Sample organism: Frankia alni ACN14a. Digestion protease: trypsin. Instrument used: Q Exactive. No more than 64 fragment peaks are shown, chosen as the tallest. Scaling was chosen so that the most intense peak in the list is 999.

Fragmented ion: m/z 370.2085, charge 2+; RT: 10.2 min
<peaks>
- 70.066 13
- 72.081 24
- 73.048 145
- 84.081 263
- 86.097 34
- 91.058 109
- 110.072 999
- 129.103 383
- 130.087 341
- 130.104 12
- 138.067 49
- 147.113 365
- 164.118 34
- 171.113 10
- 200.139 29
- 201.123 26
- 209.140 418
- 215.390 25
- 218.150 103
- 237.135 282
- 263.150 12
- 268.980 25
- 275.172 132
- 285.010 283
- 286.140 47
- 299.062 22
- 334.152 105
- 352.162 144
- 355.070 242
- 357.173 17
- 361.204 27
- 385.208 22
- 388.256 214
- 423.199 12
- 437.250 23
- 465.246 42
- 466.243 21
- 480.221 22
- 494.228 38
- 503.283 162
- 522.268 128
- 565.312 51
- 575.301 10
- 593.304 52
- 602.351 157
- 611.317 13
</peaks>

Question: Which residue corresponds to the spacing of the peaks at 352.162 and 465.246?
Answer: The distance between the peaks is 113.084, which fits the residue mass of leucine or isoleucine (L/I), 113.084.

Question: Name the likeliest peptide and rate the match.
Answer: HVDLGAK
Probability correct: 0.99
Alternatives: none

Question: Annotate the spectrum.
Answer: 72.081 = V immonium, 84.081 = K-17 immonium, 86.097 = L/I immonium, 110.072 = H immonium, 129.103 = y1-18, 130.087 = y1-17, 147.113 = y1, 171.113 = internal-LG, 200.139 = y2-18, 201.123 = y2-17, 209.140 = a2, 218.150 = y2, 237.135 = b2, 275.172 = y3, 286.140 = internal-DLG, 334.152 = b3-18, 352.162 = b3, 361.204 = prec-18^2, 385.208 = internal-VDLG, 388.256 = y4, 437.250 = a4, 465.246 = b4, 503.283 = y5, 522.268 = b5, 565.312 = a6, 593.304 = b6, 602.351 = y6

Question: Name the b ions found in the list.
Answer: b2, b3, b4, b5 and b6.

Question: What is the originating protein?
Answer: Aminomethyltransferase (gcvT, Q0RFF6), residues 13 to 19.

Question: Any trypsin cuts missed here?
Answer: None present.

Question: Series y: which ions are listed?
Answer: y1, y2, y3, y4, y5 and y6.